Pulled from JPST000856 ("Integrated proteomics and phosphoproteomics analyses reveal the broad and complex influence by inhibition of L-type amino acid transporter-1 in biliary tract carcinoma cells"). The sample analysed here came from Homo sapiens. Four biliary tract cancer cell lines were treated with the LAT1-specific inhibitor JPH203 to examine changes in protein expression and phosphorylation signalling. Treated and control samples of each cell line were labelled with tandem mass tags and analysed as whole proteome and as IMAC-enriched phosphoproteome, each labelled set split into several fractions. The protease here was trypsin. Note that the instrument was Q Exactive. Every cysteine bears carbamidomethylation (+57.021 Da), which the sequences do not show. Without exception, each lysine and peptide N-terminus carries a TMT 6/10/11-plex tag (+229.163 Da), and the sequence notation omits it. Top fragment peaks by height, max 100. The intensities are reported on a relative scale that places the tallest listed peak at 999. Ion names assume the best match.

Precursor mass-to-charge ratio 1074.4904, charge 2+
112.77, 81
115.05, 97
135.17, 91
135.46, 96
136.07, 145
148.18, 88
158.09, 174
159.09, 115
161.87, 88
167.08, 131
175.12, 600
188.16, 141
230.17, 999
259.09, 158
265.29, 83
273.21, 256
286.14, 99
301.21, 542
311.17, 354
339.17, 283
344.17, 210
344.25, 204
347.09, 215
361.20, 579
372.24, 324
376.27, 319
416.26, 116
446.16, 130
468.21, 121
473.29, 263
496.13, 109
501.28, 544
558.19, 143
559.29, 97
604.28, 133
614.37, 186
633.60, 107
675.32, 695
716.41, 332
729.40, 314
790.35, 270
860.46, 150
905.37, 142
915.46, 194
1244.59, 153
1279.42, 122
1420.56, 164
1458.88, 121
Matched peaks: 175.12 -> y1 +R, 361.20 -> y2 +W, 604.28 -> y5 +GGE, 675.32 -> y6 +A, 790.35 -> y7 +D, 905.37 -> y8 +D, 1420.56 -> y13, 301.21 -> b1 +A, 372.24 -> b2 +A, 501.28 -> b3 +E, 614.37 -> b4 +I, 158.09 -> y1-NH3, 344.17 -> y2-NH3, 273.21 -> a1, 344.25 -> a2, 473.29 -> a3, 115.05 -> internal GG, 286.14 -> internal GEV, 159.09 -> Imm-W, 230.17 -> tag ion
Peptide call: AAEINGEVDDDDAGGEWR (high, 99%)
Explained intensity: 60% | Cleavages seen: 11 of 17 | Precursor neutral mass: 2146.966 Da | Residues whose order the peaks leave open: G6-D10, G14-E16